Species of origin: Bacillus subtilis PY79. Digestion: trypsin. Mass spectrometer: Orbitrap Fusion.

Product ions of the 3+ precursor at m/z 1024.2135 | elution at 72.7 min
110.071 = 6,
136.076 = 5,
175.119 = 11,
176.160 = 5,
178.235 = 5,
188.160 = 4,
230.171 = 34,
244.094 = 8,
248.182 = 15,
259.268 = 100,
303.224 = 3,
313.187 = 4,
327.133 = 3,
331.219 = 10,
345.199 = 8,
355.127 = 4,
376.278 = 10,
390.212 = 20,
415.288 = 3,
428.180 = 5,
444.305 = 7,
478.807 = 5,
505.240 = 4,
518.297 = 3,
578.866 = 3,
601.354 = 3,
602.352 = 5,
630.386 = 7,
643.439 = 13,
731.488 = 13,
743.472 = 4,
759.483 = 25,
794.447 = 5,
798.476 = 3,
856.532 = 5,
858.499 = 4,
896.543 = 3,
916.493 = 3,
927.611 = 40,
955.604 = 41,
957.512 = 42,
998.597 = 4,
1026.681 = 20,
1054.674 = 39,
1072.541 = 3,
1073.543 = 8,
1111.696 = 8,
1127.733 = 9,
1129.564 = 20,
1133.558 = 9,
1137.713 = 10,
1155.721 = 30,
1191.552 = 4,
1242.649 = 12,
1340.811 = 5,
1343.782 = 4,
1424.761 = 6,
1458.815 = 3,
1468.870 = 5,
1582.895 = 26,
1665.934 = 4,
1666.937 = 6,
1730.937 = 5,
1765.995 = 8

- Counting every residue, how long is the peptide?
  Its length is 23 residues.

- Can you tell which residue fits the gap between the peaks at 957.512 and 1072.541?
  Gap of 115.029 observed, consistent with residue mass 115.027 for asparagine (N) with deamidation.

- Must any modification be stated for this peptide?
  Yes, as follows: a TMT 6/10/11-plex tag on the N-terminus, a TMT 6/10/11-plex tag on K3, oxidation on M12 and deamidation on N16.

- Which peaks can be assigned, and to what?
  136.076 is imm(Y); 175.119 is y1; 230.171 is intact tag; 345.199 is b1; 428.180 is int. PSQD; 518.297 is y4; 731.488 is a3; 759.483 is b3; 794.447 is y6; 856.532 is b4; 927.611 is a5; 955.604 is b5; 957.512 is y7; 1026.681 is a6; 1054.674 is b6; 1072.541 is y8; 1127.733 is a7; 1129.564 is y9; 1137.713 is b7-H2O; 1155.721 is b7; 1242.649 is y10; 1424.761 is y12-CH4SO; 1582.895 is b11; 1665.934 is b12-CH4SO; 1666.937 is b12-CH4SO isotope

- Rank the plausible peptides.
  * [+229.1629]-DGK[+229.1629]PVVTPSQDM[+15.9949]VLGN[+0.9840]YYLTLER | very high